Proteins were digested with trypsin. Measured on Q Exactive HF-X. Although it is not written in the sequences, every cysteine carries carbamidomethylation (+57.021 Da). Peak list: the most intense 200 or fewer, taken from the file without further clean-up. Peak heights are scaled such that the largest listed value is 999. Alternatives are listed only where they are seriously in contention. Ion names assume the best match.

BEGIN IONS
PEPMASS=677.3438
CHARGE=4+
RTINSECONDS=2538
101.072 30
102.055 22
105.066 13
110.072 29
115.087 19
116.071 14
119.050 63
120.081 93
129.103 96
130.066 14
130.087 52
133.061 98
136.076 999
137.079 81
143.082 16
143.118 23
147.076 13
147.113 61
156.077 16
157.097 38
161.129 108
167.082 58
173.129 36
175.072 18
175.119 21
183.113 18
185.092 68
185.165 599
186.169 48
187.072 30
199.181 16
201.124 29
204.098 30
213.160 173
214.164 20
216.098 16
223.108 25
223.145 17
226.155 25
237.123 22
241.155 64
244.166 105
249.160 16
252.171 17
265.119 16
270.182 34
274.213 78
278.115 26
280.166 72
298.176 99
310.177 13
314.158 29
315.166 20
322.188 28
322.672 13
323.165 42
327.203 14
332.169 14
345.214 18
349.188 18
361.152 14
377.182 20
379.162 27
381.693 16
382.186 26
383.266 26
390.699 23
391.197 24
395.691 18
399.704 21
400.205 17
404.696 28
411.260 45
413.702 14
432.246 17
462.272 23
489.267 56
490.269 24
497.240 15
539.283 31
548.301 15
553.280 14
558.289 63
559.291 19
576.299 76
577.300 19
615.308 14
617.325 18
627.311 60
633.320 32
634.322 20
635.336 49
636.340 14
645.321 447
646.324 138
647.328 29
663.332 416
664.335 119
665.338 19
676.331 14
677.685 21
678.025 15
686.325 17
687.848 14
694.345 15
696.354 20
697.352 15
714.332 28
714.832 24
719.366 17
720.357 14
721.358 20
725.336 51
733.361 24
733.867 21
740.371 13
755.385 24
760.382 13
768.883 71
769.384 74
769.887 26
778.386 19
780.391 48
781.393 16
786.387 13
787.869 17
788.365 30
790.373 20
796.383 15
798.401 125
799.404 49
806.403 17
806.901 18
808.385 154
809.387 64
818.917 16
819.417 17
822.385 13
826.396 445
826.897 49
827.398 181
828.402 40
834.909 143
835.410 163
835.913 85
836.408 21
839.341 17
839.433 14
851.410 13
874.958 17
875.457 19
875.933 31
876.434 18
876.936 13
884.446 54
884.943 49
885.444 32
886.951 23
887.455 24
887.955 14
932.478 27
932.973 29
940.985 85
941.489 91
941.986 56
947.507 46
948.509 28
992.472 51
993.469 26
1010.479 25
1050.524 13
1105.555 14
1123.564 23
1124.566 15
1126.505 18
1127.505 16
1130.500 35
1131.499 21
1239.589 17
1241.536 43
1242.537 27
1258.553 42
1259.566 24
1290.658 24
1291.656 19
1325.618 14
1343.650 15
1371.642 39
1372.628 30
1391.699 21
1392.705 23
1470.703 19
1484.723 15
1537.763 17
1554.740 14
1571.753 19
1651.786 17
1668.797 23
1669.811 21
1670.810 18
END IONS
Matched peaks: 101.072 imm(Q); 102.055 imm(E); 110.072 imm(H); 120.081 imm(F); 129.103 y1-H2O; 130.087 y1-NH3; 136.076 imm(Y); 137.079 imm(Y) isotope; 147.113 y1; 226.155 y2-H2O; 244.166 y2; 280.166 PSL-H2O internal; 298.176 PSL internal; 332.169 y5^2; 413.702 y6^2; 553.280 y9-H2O^2; 663.332 y5; 664.335 y5 isotope; 665.338 y5 2nd isotope; 786.387 y13^2; 826.396 y6; 827.398 y6 isotope; 828.402 y6 2nd isotope; 875.933 b15-NH3^2; 876.434 b15-NH3^2 isotope; 876.936 b15-NH3^2 2nd isotope; 884.446 b15^2; 884.943 b15^2 isotope; 885.444 b15^2 2nd isotope; 940.985 b16^2; 941.489 b16^2 isotope; 941.986 b16^2 2nd isotope; 1105.555 y9-H2O; 1123.564 y9; 1124.566 y9 isotope; 1554.740 y13-NH3; 1571.753 y13
Suggested sequence: [Gln->pyro-Glu]-QLLEHRDFIGLDYPSLYMCKPK
Reliability: 0.90
Elemental formula: C124H188N30O34S2
Error: +4.3 ppm
Explained intensity: 36%
Bonds covered: 7 of 21
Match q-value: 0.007
Measured neutral mass: 2705.346 Da